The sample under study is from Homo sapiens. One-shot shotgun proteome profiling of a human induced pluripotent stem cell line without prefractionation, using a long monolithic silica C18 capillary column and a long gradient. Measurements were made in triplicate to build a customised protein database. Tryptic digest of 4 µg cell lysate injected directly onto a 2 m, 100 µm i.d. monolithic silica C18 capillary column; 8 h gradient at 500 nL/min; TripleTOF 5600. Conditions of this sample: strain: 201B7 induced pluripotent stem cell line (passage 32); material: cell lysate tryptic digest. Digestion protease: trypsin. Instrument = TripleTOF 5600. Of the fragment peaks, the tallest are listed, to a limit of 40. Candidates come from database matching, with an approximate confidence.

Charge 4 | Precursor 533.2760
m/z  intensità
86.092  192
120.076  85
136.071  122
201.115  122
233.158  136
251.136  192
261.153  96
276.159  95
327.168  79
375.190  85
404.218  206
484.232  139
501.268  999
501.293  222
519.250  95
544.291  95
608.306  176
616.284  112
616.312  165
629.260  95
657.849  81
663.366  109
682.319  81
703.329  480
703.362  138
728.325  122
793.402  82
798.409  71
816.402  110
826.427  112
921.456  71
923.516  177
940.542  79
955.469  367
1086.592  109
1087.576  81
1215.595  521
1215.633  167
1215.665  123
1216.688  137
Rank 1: LFNLVHQAYEVLSDPQTR (fairly confident)
Mods: none
Elemental formula: C96H148N26O29
Calculated monoisotopic mass: 2129.0906 Da
Mass error: -7.3 ppm
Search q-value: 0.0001
Protein's organism: Homo sapiens
Neutral mass: 2129.075 Da
Ion assignments: 404.218: y_3; 501.268: y_4; 616.312: y_5; 703.329: y_6; 923.516: b_8; 1086.592: b_9; 1215.633: b_10; 608.306: b_10 2+; 657.849: b_11 2+; 798.409: y_7-H2O; 327.168: int. PQT